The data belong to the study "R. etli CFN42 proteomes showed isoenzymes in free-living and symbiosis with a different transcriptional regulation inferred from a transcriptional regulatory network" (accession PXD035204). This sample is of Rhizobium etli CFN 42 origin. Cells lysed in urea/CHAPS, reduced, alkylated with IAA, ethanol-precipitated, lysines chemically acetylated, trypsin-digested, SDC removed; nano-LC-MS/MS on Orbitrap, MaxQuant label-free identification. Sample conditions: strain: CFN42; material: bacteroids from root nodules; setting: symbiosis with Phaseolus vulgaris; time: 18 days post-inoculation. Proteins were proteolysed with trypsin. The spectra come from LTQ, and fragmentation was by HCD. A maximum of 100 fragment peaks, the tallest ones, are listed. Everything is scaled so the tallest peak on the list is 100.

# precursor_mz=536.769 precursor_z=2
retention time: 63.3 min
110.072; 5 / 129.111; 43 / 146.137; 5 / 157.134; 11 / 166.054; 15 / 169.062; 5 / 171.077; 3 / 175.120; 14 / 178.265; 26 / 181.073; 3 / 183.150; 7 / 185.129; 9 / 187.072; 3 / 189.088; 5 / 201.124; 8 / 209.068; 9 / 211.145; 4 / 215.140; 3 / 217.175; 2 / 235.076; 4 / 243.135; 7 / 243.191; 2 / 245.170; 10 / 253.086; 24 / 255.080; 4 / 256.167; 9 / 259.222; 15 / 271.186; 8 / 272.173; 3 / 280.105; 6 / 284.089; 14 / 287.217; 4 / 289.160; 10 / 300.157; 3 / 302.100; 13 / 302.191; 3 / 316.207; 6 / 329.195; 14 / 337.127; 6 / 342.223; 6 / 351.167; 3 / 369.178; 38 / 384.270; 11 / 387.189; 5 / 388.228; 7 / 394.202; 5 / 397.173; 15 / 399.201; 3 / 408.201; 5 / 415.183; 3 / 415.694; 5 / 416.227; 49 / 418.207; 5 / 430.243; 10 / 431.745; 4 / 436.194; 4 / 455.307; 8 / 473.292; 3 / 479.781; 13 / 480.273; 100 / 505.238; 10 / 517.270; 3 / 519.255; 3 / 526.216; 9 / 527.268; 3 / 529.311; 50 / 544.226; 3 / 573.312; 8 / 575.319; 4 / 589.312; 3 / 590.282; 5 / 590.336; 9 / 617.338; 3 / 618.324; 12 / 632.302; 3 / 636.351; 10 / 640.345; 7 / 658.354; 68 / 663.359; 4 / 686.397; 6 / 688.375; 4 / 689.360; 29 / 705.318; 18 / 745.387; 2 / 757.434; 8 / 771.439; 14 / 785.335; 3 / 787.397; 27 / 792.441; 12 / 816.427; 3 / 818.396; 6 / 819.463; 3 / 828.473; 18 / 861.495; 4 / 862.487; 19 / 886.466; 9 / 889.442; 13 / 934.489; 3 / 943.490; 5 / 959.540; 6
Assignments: y1 (175.12) | y2 (272.17) | y3 (329.20) | y4 (416.23) | y5 (529.31) | y6 (658.35) | y7 (771.44) | y8 (886.47) | y9 (943.49) | b2 (187.07) | b3 (302.10) | b4 (415.18) | b5 (544.23) | y4-NH3 (399.20) | y6-H2O (640.35) | b2-H2O (169.06) | b3-H2O (284.09) | b4-H2O (397.17) | b5-H2O (526.22) | a4 (387.19)
First choice: EGDIEISGPR
Assignment confidence: 99%
Modified residues: none
Matched intensity: 28%